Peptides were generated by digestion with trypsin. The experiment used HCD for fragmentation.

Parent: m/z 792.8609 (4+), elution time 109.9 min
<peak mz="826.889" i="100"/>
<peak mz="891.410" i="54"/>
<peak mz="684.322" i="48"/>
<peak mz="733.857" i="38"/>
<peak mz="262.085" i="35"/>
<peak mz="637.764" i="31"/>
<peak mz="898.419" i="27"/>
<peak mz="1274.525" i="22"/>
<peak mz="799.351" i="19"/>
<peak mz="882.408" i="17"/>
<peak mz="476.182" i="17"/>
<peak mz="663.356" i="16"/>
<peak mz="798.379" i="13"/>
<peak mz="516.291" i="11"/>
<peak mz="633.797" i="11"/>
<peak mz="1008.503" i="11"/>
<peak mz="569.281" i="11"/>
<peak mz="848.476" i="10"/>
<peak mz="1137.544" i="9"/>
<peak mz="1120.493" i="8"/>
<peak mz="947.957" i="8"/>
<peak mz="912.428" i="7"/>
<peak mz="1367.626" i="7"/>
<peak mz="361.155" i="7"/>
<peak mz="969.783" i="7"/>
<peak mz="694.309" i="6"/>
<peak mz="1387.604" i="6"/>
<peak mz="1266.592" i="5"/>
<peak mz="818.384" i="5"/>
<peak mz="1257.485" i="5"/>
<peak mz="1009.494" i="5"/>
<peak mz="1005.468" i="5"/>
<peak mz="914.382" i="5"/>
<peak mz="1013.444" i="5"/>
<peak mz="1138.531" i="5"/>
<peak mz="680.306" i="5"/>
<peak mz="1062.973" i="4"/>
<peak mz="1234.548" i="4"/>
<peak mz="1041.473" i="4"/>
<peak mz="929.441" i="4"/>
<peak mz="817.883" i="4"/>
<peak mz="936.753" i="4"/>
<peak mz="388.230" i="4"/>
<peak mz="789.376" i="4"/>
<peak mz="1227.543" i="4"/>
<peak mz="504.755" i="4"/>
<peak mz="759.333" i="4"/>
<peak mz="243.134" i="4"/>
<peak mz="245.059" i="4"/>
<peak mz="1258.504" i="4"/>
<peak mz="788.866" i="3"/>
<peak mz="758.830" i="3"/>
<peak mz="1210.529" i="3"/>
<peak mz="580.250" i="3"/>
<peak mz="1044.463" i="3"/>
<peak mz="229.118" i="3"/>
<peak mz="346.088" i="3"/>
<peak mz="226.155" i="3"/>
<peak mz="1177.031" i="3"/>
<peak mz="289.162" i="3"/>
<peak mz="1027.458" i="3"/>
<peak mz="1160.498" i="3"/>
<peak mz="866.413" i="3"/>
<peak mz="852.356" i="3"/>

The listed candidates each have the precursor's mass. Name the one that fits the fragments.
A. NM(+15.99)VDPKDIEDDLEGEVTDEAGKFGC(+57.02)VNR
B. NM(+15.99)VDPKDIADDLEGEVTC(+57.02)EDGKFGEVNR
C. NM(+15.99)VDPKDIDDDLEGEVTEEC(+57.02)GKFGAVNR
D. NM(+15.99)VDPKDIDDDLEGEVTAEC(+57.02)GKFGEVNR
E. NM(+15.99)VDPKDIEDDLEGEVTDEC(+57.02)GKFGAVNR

Candidate C. b and y ions matched: 16 for A, 14 for B, 37 for C, 31 for D and 19 for E.

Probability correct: 0.99
Fragment ions: y2 = 289.162, y3 = 388.230, y5 = 516.291, y6 = 663.356, y8 = 848.476, y9 = 1008.503, y9^2+ = 504.755, y10 = 1137.544, y10^2+ = 569.281, y11 = 1266.592, y11^2+ = 633.797, y12 = 1367.626, y12^2+ = 684.322, y13^2+ = 733.857, y14^2+ = 798.379, y15^2+ = 826.889, y16^2+ = 891.410, y17^2+ = 947.957, y18^2+ = 1005.468, y19^2+ = 1062.973, y20^2+ = 1120.493, y21^2+ = 1177.031, y22^2+ = 1234.548, y24^3+ = 898.419, y25^3+ = 936.753, y26^3+ = 969.783, b2 = 262.085, b3 = 361.155, b4 = 476.182, b8 = 929.441, b9 = 1044.463, b10^2+ = 580.250, b11 = 1274.525, b11^2+ = 637.764, b12 = 1387.604, b12^2+ = 694.309, b13^2+ = 758.830, y14-18^2+ = 789.376, y15-18^2+ = 817.883, y15-17^2+ = 818.384, y16-18^2+ = 882.408, b2-17 = 245.059, b11-64 = 1210.529, b11-17 = 1257.485, int(PK) = 226.155, int(DI) = 229.118, int(LE) = 243.134, int(DDD) = 346.088, b13^2+ iso1 = 759.333